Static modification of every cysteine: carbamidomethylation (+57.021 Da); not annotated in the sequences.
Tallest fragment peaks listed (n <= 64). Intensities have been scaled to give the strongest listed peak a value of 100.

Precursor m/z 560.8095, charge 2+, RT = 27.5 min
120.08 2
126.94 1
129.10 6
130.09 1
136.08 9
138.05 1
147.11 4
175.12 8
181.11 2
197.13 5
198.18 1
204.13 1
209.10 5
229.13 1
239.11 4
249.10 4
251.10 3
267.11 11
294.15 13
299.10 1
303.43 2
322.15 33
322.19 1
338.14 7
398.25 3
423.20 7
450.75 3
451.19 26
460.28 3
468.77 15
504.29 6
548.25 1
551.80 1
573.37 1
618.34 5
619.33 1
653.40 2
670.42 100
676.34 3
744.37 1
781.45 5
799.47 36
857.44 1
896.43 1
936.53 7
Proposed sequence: [+42.0106]-AAHEPLTLAR
Estimated probability: 99%
Could also be: none
Error: +0.7 ppm
Explained intensity: 82%
Bonds covered: 7 of 9
Fragment annotation: y1 at 175.12, y4 at 460.28, y5 at 573.37, y6 at 670.42, y7 at 799.47, y8 at 936.53, y8(2+) at 468.77, y9(2+) at 504.29, b3 at 322.15, b4 at 451.19, y2-NH3 at 229.13, y6-NH3 at 653.40, b7-H2O at 744.37, a3 at 294.15, a4 at 423.20, int AH-CO at 181.11, int AH at 209.10, int HE-CO at 239.11, int HE-H2O at 249.10, int HE at 267.11, int AHE at 338.14

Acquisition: Protease used: trypsin. Fragmentation technique: HCD.